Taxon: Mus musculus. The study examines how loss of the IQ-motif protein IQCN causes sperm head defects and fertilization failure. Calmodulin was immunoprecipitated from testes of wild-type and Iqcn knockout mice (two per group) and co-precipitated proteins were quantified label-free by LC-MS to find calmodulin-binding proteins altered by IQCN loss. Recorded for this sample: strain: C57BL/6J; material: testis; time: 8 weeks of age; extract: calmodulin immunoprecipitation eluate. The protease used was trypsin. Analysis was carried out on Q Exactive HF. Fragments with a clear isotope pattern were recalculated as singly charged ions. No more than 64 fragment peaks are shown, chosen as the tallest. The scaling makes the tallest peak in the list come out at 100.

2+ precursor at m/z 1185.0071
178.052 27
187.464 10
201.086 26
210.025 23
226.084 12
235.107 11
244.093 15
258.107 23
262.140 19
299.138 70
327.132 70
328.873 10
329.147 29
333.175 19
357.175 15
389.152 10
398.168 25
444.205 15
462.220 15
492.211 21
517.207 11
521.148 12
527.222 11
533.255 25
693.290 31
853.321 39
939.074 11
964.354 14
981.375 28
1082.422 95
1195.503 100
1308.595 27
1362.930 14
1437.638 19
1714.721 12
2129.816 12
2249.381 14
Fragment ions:
- y10, 1195.503
- y9, 1082.422
- b2, 327.132
- a2, 299.138
- y7, 853.321
- y6, 693.290
- int AEQ, 329.147
- y8, 981.375
- y11, 1308.595
- int AE, 201.086
- y5, 533.255
- b3, 398.168
- int EQ, 258.107
- int YAEQ, 492.211
- y12, 1437.638
- y2, 262.140
- y3, 333.175
- y4-H2O, 444.205
- int NE, 244.093
- int NEI, 357.175
- y4, 462.220
- y8-NH3, 964.354
- y14, 1714.721
- int C[Carbamidomethyl]C[Carbamidomethyl]AE, 521.148
- int NE-H2O, 226.084
- int YA, 235.107
- b4, 527.222
Top hit: YYAEQYNEILTQC[Carbamidomethyl]C[Carbamidomethyl]AEADK
Confidence: near certain
Could also be: none close
Chemical formula: C101H149N25O37S2; Calculated mass: 2367.9988 Da; Precursor mass error: +0.4 ppm; Explained intensity: 85%; Bond coverage: 15 of 18; From protein: Albumin (Alb, P07724); Taxon: Mus musculus; Neutral mass: 2368.000 Da; Peptide ends: one end was not made by the enzyme